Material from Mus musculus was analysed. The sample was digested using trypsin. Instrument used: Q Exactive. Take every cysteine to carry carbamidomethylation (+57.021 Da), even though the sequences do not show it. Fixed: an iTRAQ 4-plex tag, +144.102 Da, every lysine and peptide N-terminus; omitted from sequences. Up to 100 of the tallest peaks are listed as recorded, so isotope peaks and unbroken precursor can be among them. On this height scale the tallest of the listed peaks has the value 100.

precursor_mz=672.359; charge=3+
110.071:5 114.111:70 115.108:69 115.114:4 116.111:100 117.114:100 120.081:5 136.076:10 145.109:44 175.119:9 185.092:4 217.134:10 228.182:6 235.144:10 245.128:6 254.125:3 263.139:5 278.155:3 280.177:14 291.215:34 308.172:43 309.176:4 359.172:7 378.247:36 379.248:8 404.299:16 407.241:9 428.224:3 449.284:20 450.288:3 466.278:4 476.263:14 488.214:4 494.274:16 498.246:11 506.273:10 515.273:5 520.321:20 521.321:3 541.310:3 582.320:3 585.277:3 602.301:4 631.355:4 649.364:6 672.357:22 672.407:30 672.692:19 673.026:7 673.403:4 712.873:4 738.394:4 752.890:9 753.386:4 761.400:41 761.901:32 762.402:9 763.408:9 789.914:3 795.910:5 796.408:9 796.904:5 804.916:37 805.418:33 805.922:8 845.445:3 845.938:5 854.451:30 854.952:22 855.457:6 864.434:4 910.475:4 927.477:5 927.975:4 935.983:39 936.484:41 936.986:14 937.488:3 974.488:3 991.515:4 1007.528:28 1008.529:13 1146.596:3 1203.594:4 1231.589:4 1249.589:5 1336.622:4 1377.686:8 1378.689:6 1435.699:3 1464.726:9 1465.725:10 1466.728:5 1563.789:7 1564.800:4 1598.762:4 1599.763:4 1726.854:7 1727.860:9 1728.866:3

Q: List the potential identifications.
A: {"YVSPFNRPFNEAASK": "99%"}

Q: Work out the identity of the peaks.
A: 117.114 -> tag reporter, 116.111 -> tag reporter, 114.111 -> tag reporter, 115.108 -> tag reporter, 145.109 -> tag ion, 308.172 -> b1, 761.400 -> y12++, 804.916 -> y13++, 378.247 -> y2, 291.215 -> y1, 805.418 -> y13++ M+1, 761.901 -> y12++ M+1, 854.451 -> y14++, 1007.528 -> y8, 672.357 -> precursor+++, 854.952 -> y14++ M+1, 520.321 -> y4, 449.284 -> y3, 672.692 -> precursor+++ M+1, 494.274 -> b3, 476.263 -> b3-H2O, 280.177 -> a1, 1008.529 -> y8 M+1, 217.134 -> int. PF-CO, 136.076 -> immonium Y, 762.402 -> y12++ M+2, 752.890 -> y12-NH3++, 796.408 -> y13-NH3++, 407.241 -> b2, 805.922 -> y13++ M+2, 379.248 -> y2 M+1, 673.026 -> precursor+++ M+2, 359.172 -> int. PFN, 245.128 -> int. PF, 649.364 -> y5, 855.457 -> y14++ M+2, 120.081 -> immonium F, 515.273 -> int. PFNR, 796.904 -> y13-NH3++ M+1, 845.938 -> y14-NH3++, 795.910 -> y13-H2O++, 309.176 -> b1 M+1, 115.114 -> tag reporter, 910.475 -> y7, 753.386 -> y12-NH3++ M+1, 488.214 -> int. PFNE, 738.394 -> b5, 991.515 -> b7-NH3, 712.873 -> y11++, 631.355 -> y5-H2O, 466.278 -> a3, 185.092 -> int. SP, 582.320 -> y9++, 450.288 -> y3 M+1, 845.445 -> y14-H2O++, 521.321 -> y4 M+1, 1146.596 -> y9-NH3